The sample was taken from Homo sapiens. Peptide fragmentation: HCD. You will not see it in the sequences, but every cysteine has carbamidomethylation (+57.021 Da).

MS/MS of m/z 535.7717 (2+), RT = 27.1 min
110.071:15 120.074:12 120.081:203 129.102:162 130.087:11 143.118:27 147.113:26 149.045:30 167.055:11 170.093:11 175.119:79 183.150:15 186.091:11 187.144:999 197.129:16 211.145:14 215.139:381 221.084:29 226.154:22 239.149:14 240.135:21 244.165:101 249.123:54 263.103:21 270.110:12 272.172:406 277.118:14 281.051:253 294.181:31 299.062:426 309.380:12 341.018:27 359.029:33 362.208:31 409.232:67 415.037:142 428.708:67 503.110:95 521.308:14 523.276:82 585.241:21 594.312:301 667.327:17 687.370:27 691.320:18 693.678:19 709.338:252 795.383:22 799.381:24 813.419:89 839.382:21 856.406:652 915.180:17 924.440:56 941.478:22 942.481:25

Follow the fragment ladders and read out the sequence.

The 2+ precursor at m/z 535.7717 corresponds to a neutral mass of 1069.529 Da.

The y ions, taken from the C-terminus, build up from water plus a proton (19.018):
y1 175.119: +156.101 = R
y2 272.172: +97.053 = P
y3 409.232: +137.060 = H
y4 523.276: +114.044 = N
y5 594.312: +71.036 = A
y6 709.338: +115.026 = D
y7 856.406: +147.068 = F
From the last y ion to the whole peptide (MH+): 214.13 = tentatively L/I + T, order unknown

b fragments, read from the N-terminus, starting with one proton (1.007):
b2 215.139: +214.132 = tentatively L/I + T, order unknown
b3 362.208: +147.069 = F
b? 799.381: +437.173 = an unread stretch
Spacing between the final b ion and MH+ minus water: 253.14 = tentatively P + R, order unknown

From these steps alone: (214.132 Da)FDANHPR.

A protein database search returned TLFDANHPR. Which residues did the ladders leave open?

TL accounts for the 214.132 gap (calc. 214.132).
Whole peptide: calculated 1069.530 Da, measured 1069.529.

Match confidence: very strong, 99%
Peak labels: H immonium = 110.071, F immonium = 120.081, y1 = 175.119, a2 = 187.144, b2-H2O = 197.129, b2 = 215.139, internal FD = 263.103, y2 = 272.172, b3 = 362.208, y3 = 409.232, y7^2 = 428.708, y4 = 523.276, y5 = 594.312, y6 = 709.338, b7 = 799.381, y7-NH3 = 839.382, y7 = 856.406